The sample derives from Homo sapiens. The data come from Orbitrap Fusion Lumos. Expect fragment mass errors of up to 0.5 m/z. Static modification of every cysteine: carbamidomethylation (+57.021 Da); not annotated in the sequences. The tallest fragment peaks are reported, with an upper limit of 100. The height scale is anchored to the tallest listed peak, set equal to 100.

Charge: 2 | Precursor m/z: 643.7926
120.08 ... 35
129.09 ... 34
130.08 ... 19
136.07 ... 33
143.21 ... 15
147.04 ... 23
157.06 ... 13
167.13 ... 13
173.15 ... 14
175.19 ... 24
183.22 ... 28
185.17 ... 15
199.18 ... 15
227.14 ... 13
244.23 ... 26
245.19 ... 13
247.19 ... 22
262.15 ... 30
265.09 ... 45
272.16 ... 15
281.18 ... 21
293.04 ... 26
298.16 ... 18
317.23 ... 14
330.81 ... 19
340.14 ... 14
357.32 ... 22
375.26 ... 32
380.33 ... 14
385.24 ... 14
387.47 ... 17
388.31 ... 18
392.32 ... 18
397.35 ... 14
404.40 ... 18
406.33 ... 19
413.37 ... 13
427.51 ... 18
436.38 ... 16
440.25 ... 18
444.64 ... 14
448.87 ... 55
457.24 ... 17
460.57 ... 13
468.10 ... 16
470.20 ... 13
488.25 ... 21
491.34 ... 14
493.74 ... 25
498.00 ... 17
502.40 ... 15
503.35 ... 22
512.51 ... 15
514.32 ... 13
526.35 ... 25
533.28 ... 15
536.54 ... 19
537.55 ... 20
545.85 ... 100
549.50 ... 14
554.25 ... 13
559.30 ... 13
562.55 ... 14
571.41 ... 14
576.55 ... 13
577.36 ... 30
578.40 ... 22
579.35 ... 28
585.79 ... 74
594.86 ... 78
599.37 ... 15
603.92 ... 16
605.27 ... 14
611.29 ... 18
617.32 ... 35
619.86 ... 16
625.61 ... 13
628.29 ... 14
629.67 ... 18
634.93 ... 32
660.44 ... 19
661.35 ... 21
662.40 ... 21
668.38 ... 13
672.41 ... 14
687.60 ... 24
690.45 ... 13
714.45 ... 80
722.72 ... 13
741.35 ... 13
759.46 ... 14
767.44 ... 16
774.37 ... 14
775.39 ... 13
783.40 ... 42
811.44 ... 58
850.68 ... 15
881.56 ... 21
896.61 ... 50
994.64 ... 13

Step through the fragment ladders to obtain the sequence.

Precursor neutral mass is 1285.571 Da (m/z 643.7926, charge state 2+).

y series | from C-terminus | start H2O + H+ (19.018):
y1 175.19: +156.17 = R
y2 262.15: +86.96 = S
y3 375.26: +113.11 = L/I
y4 503.35: +128.09 = K/Q
y5 617.32: +113.97 = N
y6 714.45: +97.13 = P
Step from the final y ion to the whole peptide (MH+): 572.13 = a gap, not read here

b ladder, read from the N-terminal end, beginning with a proton (1.007):
b2 293.04: +292.03 = perhaps E + Y (order unknown)
b3 406.33: +113.29 = L/I

Joining the ladders at b 406.33 and y 714.45: 166.81 = a gap, not read here

The steps fix (292.03 Da)L(166.81 Da)PN(K/Q)LSR, where a mass stands for residues that they leave open. Leu and Ile weigh the same, so both are written L.

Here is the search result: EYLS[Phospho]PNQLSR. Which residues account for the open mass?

The gap of 292.03 is EY, calculated 292.106.
The gap of 166.81 is S[Phospho], calculated 166.998.
Whole peptide: calculated 1285.570 Da, measured 1285.571.

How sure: 0.99
What each peak is:
m/z 714.45: y6
m/z 594.86: parent-H3PO4 2+
m/z 448.87: y8-H3PO4 2+
m/z 896.61: y8-H3PO4
m/z 265.09: a2
m/z 783.40: y7-H3PO4
m/z 617.32: y5
m/z 136.07: imm(Y)
m/z 634.93: parent-H2O 2+
m/z 375.26: y3
m/z 262.15: y2
m/z 293.04: b2
m/z 175.19: y1
m/z 503.35: y4
m/z 406.33: b3
m/z 599.37: y5-H2O